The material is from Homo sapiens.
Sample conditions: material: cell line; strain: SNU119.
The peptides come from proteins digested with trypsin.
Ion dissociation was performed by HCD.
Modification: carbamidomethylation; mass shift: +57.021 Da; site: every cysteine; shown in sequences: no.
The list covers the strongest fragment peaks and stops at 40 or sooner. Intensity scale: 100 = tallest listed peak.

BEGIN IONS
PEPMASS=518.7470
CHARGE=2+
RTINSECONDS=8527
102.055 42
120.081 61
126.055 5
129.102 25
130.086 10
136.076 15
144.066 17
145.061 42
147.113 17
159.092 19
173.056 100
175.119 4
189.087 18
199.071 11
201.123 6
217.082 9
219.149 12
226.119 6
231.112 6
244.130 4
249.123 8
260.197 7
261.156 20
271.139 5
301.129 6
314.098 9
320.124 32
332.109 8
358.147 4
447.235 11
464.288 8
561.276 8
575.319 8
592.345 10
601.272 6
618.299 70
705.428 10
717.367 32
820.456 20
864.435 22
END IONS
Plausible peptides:
#1 (+43.01)-EFVGNWNK - 0.99
Mods: carbamylation on the N-terminus; Molecular formula: C47H65N13O14; Monoisotopic mass: 1035.4774 Da; Explained intensity: 72%; Protein match: Lactadherin (MFGE8, Q08431); Residues: 181-188
Peak annotations: 147.11 [y1]; 261.16 [y2]; 447.24 [y3]; 561.28 [y4]; 618.30 [y5]; 717.37 [y6]; 864.44 [y7]; 173.06 [b1]; 320.12 [b2]; 129.10 [y1-18]; 130.09 [y1-17]; 244.13 [y2-17]; 601.27 [y5-17]; 145.06 [a1]; 271.14 [int. VGN]; 301.13 [int. NW]; 102.06 [Imm-E]; 120.08 [Imm-F]; 159.09 [Imm-W]